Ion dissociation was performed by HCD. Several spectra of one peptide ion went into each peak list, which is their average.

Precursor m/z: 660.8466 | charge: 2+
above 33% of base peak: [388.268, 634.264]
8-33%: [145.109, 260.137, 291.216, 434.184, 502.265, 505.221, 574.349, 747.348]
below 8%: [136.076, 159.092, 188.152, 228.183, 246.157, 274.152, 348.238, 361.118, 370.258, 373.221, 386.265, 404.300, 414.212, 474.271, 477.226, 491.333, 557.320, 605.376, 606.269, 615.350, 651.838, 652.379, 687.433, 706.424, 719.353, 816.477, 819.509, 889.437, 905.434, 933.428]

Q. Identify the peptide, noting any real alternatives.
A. [+144.1021]-EC[+57.0215]AELWPK[+144.1021] - 0.99

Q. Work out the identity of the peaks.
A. y2 = 388.268; b4 = 634.264; y1 = 291.216; b5 = 747.348; y3 = 574.349; cleaved tag = 145.109; b2 = 434.184; b3 = 505.221; y2-H2O = 370.258; b1 = 274.152; a4 = 606.269; b6 = 933.428; a1 = 246.157; precursor-H2O++ = 651.838; C[+57.0215]AE internal = 361.118; a5 = 719.353; a6 = 905.434; imm. W = 159.092; y4 = 687.433; a3 = 477.226; y3-NH3 = 557.320; y5 = 816.477

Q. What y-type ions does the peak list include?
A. y1, y2, y3, y4 and y5.

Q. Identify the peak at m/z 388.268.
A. The annotation at m/z 388.268 is y2, which stands for the last 2 residues (PK), charge 1+.

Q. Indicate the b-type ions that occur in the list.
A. b1, b2, b3, b4, b5 and b6.